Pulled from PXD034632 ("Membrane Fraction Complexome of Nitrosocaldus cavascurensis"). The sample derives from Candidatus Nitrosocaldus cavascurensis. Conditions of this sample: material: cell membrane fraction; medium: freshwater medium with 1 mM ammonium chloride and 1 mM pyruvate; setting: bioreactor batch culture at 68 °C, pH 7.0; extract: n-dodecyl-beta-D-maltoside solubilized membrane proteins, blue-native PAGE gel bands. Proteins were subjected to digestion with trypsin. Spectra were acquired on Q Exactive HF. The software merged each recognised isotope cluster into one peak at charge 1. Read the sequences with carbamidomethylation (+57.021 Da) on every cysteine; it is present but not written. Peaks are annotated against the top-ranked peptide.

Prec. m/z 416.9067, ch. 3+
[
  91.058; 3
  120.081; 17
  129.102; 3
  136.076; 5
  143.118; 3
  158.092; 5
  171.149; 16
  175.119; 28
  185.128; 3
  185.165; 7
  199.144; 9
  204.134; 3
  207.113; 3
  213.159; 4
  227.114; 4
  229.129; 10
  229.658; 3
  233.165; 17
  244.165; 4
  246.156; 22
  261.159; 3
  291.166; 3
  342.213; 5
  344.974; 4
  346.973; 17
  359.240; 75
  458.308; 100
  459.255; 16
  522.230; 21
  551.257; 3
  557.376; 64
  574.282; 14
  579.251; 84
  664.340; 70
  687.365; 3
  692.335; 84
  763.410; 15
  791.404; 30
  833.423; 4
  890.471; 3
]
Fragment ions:
* 175.119 = y1 +R
* 246.156 = y2 +A
* 359.240 = y3 +L
* 458.308 = y4 +V
* 229.658 = y4^2+
* 557.376 = y5 +V
* 522.230 = b4
* 579.251 = b5 +G
* 692.335 = b6 +I
* 791.404 = b7 +V
* 890.471 = b8 +V
* 158.092 = y1-NH3
* 229.129 = y2-NH3
* 342.213 = y3-NH3
* 227.114 = b2-NH3
* 551.257 = a5
* 664.340 = a6
* 763.410 = a7
* 171.149 = internal VV-CO
* 185.128 = internal LA
* 185.165 = internal IV-CO
* 199.144 = internal VV
* 213.159 = internal IV
* 136.076 = Y immonium
Candidates, best first:
- SRYDGIVVLAR	99%
Mods: none
Formula: C55H93N17O16
Precursor mass error: -0.3 ppm
Taxon: Candidatus Nitrosocaldus
Precursor neutral mass: 1247.698 Da